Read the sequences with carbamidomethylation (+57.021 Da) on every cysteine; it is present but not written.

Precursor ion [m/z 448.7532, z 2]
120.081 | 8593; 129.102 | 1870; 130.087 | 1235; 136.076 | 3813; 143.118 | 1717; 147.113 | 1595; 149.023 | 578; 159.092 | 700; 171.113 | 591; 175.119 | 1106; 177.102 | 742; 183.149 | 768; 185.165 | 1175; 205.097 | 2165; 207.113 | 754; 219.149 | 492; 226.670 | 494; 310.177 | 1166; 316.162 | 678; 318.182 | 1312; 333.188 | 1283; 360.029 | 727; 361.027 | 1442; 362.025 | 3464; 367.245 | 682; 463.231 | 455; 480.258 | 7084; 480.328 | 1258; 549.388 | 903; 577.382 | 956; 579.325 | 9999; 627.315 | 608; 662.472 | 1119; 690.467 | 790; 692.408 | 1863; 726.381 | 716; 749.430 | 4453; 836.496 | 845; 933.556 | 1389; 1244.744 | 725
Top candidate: FGIVFTGR - near certain, 99%
Calculated monoisotopic mass: 895.4916 Da
Intensity explained: 58%
Backbone bonds with an ion: 6 of 7
Protein match: Uncharacterized protein (Tb11.01.2550, Q383K1)
Position in protein: 272-279
Species: Trypanosoma brucei
Ion assignments: 120.08 -> imm. F | 143.12 -> internal-GI-CO | 171.11 -> internal-GI | 175.12 -> y1 | 177.10 -> a2 | 205.10 -> b2 | 316.16 -> y3-NH3 | 318.18 -> b3 | 333.19 -> y3 | 463.23 -> y4-NH3 | 480.26 -> y4 | 579.33 -> y5 | 692.41 -> y6 | 749.43 -> y7

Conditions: The biological material was derived from Trypanosoma brucei. Sample details: material: cells; time: bloodstream form. The digest was prepared with trypsin. Measured on Q Exactive. Fragment m/z values are singly charged equivalents where a charge could be assigned, and as recorded otherwise.